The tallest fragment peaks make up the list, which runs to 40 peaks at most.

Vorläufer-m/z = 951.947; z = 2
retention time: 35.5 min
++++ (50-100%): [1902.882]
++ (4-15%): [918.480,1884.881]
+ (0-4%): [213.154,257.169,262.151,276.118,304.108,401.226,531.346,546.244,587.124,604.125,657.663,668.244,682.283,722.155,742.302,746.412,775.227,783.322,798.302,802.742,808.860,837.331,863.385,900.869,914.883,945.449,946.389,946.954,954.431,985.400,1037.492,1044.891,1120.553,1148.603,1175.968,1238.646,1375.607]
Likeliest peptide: ATGEDHATAMGIGALMNSR
How sure: 60%
Not ruled out: none found
Neutral mass: 1901.879 Da
Peak annotations: 1902.882 = prec | 918.480 = y9 | 682.283 = b7 | 1120.553 = y11 | 262.151 = y2 | 783.322 = b8 | 985.400 = b10

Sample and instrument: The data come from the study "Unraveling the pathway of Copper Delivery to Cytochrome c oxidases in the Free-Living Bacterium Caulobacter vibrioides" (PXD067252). The sample is from Caulobacter vibrioides NA1000. Protease used: trypsin. Acquisition instrument: timsTOF Pro.